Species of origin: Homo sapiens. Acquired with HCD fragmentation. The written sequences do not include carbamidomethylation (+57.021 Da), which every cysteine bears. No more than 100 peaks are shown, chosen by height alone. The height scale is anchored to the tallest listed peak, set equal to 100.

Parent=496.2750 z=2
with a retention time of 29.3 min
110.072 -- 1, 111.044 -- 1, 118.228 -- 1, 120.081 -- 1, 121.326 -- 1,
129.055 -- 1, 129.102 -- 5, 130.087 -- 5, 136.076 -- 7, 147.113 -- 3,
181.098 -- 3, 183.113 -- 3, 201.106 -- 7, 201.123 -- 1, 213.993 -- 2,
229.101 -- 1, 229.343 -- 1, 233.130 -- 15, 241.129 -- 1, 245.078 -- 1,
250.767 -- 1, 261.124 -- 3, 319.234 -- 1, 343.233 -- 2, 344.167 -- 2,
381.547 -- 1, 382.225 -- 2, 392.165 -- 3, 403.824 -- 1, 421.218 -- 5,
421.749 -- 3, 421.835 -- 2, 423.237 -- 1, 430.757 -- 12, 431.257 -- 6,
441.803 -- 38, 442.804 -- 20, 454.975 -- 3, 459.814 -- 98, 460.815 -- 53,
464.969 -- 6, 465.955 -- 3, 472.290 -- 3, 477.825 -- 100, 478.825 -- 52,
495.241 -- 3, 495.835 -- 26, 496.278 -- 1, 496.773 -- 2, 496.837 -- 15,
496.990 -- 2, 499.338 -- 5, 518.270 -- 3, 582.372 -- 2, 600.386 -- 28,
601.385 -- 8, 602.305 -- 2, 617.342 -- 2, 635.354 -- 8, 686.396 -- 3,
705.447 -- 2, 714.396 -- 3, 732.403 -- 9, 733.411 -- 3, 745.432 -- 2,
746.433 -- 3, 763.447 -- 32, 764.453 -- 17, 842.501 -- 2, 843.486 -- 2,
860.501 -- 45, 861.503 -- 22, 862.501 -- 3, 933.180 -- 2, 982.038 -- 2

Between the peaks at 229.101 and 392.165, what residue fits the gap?
The gap equals 163.064 and corresponds to tyrosine (Y), which has a residue mass of 163.063.

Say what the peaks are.
147.113 [y1], 343.233 [y3], 499.338 [y4], 600.386 [y5], 763.447 [y6], 382.225 [y6++], 860.501 [y7], 430.757 [y7++], 229.101 [b2], 392.165 [b3], 129.102 [y1-H2O], 130.087 [y1-NH3], 582.372 [y5-H2O], 745.432 [y6-H2O], 842.501 [y7-H2O], 843.486 [y7-NH3], 421.749 [y7-H2O++], 201.106 [a2], 496.278 [precursor++], 421.218 [internal YTR], 518.270 [internal PYTR], 714.396 [internal PYTRPV], 136.076 [imm Y], 431.257 [y7++ M+1], 601.385 [y5 M+1], 764.453 [y6 M+1], 861.503 [y7 M+1], 862.501 [y7 M+2]

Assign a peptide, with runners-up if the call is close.
MPYTRPVK
Assignment confidence: very strong
Other possibilities: n/a

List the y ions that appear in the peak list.
y1, y3, y4, y5, y6 and y7.

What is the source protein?
WD repeat-containing protein 44 (WDR44, Q5JSH3), residues 477 to 484.

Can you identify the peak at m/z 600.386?
Ion y5 is the peak at m/z 600.386: the last 5 residues (TRPVK), charge 1+.